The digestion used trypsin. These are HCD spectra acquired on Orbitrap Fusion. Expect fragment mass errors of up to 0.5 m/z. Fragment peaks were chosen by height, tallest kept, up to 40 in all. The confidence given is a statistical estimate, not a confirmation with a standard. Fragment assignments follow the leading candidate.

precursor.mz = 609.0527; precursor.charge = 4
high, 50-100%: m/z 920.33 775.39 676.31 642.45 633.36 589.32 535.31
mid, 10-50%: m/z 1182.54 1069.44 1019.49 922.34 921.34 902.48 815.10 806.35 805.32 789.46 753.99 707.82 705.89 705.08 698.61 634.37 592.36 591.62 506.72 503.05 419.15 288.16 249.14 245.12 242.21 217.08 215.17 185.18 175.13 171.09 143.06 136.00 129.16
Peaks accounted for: {"175.13": "y1 +R", "288.16": "y2 +L", "419.15": "y3 +M", "589.32": "y5 +GL", "676.31": "y6 +S", "805.32": "y7 +E", "920.33": "y8 +D", "1019.49": "y9 +V", "143.06": "b2 2+ +HF", "506.72": "b8 2+", "1069.44": "b9 +G", "535.31": "b9 2+", "1182.54": "b10 +L", "591.62": "b10 2+", "642.45": "b11 2+ +T", "707.82": "b12 2+ +M", "815.10": "b14 2+ +VD", "753.99": "b20 3+", "633.36": "b11-H2O 2+", "806.35": "y7 isotope", "921.34": "y8 isotope"}
Sequences that fit:
  HFRDVDELGLTMVDESGLMLR (confident, 99%)
Elemental formula: C104H169N29O34S2; Precursor mass error: -0.5 ppm; Bonds covered: 13 of 20; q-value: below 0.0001